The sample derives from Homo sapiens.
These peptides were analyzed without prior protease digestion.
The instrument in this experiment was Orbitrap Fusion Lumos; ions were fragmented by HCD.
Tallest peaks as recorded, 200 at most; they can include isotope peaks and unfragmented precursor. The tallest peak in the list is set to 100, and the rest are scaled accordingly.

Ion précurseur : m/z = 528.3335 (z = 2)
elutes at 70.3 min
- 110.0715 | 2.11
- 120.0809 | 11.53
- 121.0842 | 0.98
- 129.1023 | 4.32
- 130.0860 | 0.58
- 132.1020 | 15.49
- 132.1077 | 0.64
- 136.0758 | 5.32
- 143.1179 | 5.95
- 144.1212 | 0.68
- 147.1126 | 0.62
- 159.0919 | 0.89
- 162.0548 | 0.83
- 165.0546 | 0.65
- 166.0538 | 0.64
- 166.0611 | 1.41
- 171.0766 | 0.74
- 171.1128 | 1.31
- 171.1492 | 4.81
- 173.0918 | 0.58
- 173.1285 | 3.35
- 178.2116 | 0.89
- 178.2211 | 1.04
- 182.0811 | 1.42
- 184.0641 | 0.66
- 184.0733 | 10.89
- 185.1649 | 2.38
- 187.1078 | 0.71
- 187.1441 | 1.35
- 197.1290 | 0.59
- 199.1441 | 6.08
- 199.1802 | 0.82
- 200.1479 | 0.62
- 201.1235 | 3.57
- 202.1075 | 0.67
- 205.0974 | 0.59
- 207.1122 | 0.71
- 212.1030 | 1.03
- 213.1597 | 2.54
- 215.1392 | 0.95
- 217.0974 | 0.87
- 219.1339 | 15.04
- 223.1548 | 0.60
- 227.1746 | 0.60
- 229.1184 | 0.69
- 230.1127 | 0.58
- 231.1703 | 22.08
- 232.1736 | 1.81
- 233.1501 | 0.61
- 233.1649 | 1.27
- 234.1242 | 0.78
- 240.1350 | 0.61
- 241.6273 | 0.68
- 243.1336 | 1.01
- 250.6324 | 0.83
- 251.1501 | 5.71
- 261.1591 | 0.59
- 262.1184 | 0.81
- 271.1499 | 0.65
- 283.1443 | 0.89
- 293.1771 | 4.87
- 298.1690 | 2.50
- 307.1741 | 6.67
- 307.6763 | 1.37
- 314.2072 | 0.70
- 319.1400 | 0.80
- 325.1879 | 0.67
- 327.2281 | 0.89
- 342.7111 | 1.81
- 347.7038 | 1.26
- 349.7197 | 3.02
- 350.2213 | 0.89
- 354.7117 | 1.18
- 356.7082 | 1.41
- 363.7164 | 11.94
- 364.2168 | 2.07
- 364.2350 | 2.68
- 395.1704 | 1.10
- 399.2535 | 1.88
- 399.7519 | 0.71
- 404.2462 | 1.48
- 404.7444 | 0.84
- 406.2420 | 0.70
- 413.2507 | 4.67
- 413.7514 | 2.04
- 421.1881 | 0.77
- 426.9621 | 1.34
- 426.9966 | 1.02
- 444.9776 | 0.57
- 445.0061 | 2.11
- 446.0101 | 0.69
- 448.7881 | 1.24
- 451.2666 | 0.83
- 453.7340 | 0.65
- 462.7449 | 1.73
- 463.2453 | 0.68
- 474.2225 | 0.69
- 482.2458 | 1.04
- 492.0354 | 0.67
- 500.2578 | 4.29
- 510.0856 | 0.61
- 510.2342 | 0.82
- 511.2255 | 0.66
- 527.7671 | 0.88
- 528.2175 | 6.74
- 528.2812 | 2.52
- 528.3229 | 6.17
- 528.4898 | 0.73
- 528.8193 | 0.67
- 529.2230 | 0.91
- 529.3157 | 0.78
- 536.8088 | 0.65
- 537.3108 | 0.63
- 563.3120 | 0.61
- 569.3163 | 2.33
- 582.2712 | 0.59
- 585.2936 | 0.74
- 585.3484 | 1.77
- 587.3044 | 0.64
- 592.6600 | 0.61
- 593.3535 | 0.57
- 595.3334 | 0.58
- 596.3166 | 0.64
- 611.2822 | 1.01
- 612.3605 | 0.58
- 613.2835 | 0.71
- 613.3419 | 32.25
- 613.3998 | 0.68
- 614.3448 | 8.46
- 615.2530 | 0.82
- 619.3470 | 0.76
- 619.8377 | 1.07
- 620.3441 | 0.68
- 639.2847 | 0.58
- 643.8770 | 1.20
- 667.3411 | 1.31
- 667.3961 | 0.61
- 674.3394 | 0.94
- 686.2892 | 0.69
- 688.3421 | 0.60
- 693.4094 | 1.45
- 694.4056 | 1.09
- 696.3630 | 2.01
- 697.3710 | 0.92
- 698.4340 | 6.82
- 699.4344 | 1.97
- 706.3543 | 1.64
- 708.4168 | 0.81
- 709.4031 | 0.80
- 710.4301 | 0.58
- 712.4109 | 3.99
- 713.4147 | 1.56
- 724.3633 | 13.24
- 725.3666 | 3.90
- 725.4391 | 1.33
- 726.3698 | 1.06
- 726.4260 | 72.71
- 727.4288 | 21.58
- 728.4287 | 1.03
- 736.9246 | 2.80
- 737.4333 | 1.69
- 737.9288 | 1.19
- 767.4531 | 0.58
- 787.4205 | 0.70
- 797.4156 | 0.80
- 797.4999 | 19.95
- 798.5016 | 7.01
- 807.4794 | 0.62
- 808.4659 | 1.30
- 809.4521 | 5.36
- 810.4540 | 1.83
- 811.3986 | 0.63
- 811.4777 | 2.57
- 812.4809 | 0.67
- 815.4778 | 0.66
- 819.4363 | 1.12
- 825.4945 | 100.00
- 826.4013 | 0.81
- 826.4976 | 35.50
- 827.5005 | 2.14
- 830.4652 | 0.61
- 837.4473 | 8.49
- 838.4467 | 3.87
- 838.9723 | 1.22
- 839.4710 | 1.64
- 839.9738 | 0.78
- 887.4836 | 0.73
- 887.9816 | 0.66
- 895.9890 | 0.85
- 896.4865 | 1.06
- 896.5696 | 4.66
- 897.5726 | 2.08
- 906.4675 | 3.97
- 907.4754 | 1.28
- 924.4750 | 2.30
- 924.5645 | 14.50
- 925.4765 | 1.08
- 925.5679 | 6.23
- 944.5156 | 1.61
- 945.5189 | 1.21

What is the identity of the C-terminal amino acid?
The residue is leucine or isoleucine (L/I).

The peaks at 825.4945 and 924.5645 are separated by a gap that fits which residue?
A difference of 99.0700 is observed; it matches valine (V), residue mass 99.0684.

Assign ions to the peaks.
| m/z | ion |
|---|---|
| 132.1020 | y1 +L |
| 231.1703 | y2 +V |
| 271.1499 | b2 +NR |
| 500.2578 | b4 +QT |
| 250.6324 | b4++ |
| 613.3419 | b5 +I |
| 307.1741 | b5++ |
| 726.4260 | b6 +I |
| 363.7164 | b6++ |
| 825.4945 | b7 +V |
| 413.2507 | b7++ |
| 924.5645 | b8 +V |
| 213.1597 | y2-H2O |
| 482.2458 | b4-H2O |
| 241.6273 | b4-H2O++ |
| 595.3334 | b5-H2O |
| 596.3166 | b5-NH3 |
| 298.1690 | b5-H2O++ |
| 708.4168 | b6-H2O |
| 709.4031 | b6-NH3 |
| 354.7117 | b6-H2O++ |
| 807.4794 | b7-H2O |
| 808.4659 | b7-NH3 |
| 404.2462 | b7-H2O++ |
| 585.3484 | a5 |
| 698.4340 | a6 |
| 797.4999 | a7 |
| 896.5696 | a8 |
| 171.1492 | internal VV-CO |
| 187.1441 | internal TI-CO |
| 197.1290 | internal TI-H2O |
| 199.1441 | internal VV |
| 199.1802 | internal II-CO |
| 212.1030 | internal QT-H2O |
| 215.1392 | internal TI |
| 227.1746 | internal II |
| 230.1127 | internal QT |
| 200.1479 | internal VV isotope |
| 232.1736 | y2 isotope |
| 307.6763 | b5++ isotope |
| 364.2168 | b6++ isotope |
| 404.7444 | b7-H2O++ isotope |
| 413.7514 | b7++ isotope |
| 614.3448 | b5 isotope |
| 699.4344 | a6 isotope |
| 727.4288 | b6 isotope |
| 728.4287 | b6 2nd isotope |
| 798.5016 | a7 isotope |
| 826.4976 | b7 isotope |
| 827.5005 | b7 2nd isotope |
| 897.5726 | a8 isotope |
| 925.5679 | b8 isotope |

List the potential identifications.
NRQTIIVVL
Chance of being right: 98%